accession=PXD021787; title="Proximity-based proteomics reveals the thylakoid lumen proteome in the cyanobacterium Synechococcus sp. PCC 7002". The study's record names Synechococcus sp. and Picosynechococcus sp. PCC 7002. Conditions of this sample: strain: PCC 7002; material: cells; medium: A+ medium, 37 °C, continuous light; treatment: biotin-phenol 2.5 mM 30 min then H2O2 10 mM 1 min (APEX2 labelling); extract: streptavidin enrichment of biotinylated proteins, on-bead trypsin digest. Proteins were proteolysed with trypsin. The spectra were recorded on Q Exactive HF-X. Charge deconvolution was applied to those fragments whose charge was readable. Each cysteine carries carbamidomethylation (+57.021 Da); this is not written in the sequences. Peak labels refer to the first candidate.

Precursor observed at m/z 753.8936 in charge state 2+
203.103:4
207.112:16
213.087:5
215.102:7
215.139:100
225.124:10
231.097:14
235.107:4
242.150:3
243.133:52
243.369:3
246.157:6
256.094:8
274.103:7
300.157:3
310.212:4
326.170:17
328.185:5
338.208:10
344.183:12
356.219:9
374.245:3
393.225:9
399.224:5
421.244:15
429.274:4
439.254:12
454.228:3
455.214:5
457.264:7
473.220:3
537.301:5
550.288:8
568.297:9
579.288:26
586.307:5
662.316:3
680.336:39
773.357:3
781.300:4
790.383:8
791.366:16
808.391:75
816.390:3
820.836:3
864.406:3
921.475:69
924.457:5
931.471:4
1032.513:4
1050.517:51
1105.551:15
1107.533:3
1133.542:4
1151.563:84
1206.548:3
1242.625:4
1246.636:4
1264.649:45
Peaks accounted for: 246.16 = y2 | 393.23 = y3 | 579.29 = y5 | 680.34 = y6 | 808.39 = y7 | 921.48 = y8 | 1050.52 = y9 | 1151.56 = y10 | 1264.65 = y11 | 243.13 = b2 | 356.22 = b3 | 457.26 = b4 | 586.31 = b5 | 662.32 = y6-18 | 790.38 = y7-18 | 791.37 = y7-17 | 1032.51 = y9-18 | 1133.54 = y10-18 | 1246.64 = y11-18 | 225.12 = b2-18 | 338.21 = b3-18 | 439.25 = b4-18 | 568.30 = b5-18 | 215.14 = a2 | 203.10 = int. TE-28 | 213.09 = int. TE-18 | 231.10 = int. TE | 242.15 = int. IQ | 326.17 = int. LTE-18 | 344.18 = int. LTE
Plausible peptides:
1. EILTEIQTGEFAR	firm, 99%
Bonds covered: 9 of 12; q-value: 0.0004; Protein match: Ketol-acid reductoisomerase (NADP(+)) (ilvC, B1XL20); Observed mass: 1505.773 Da; Order not fixed by the main ion series: E1-I2, G9-E10, A12-R13